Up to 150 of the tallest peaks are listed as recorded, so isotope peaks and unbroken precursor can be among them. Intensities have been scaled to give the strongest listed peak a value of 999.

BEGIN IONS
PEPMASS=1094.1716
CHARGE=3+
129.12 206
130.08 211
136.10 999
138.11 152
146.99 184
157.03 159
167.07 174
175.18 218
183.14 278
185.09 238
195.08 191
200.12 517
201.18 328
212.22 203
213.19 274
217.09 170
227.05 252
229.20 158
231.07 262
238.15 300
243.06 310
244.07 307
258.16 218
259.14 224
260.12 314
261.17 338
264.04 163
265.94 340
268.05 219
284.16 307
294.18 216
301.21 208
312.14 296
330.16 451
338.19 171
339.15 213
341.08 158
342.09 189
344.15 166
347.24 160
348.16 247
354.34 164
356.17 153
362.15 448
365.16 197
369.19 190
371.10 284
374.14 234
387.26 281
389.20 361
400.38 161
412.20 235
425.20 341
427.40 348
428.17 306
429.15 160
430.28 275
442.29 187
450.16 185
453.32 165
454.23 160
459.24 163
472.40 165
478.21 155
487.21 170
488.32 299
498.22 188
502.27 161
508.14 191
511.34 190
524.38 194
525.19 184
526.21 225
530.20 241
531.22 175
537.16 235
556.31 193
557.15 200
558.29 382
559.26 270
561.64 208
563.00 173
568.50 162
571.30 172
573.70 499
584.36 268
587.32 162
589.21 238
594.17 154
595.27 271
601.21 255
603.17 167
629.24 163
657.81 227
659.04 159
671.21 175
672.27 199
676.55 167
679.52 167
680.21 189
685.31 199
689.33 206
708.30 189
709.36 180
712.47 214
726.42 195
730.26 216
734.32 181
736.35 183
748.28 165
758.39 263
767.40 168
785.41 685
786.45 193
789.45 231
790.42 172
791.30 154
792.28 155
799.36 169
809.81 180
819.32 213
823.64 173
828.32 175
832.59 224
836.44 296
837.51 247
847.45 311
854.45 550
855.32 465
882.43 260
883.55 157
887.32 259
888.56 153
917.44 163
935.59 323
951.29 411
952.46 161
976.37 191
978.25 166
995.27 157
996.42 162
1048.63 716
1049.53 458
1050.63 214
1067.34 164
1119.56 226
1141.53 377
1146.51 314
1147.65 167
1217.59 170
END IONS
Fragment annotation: y2 +LK = 260.12, y3 +E = 389.20, y7 = 785.41, y10 +PPS(+79.97) = 1146.51, y11 +A = 1217.59, b2 +AQ = 200.12, b3 +T = 301.21, b4 +E = 430.28, b6 +MQ = 689.33, b7 +F = 836.44, y1-H2O = 129.12, y1-NH3 = 130.08, y5-H2O = 571.30, y7-H2O = 767.40, y8-H3PO4 = 854.45, y10-H3PO4 = 1048.63, y11-H3PO4 = 1119.56, b3-NH3 = 284.16, b4-H2O = 412.20, b6-NH3 = 672.27, b7-NH3 = 819.32, b8-H2O = 917.44, y7 iso1 = 786.45, y10 iso1 = 1147.65
Proposed sequence: AQTEMQFVNEEDLESLGAAAPPS(+79.97)PVAEELK [firm, 99%]
Modifications: phosphorylation on S23; Monoisotopic mass: 3279.4894 Da; Error: +1.1 ppm; Explained intensity: 20%; Backbone bonds with an ion: 10 of 29; From protein: Phosphatidate phosphatase LPIN1 (Lpin1, Q91ZP3); Protein positions: 370-399; Protein's organism: Mus musculus; Measured neutral mass: 3279.493 Da; Stretches of unproven order: A1-Q2, M5-Q6, V8-A19, P21-S23, P24-E27, L29-K30

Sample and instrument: The sample was prepared from Mus musculus. Run on Orbitrap Fusion Lumos. MS2 resolution: low (0.5 m/z tolerance).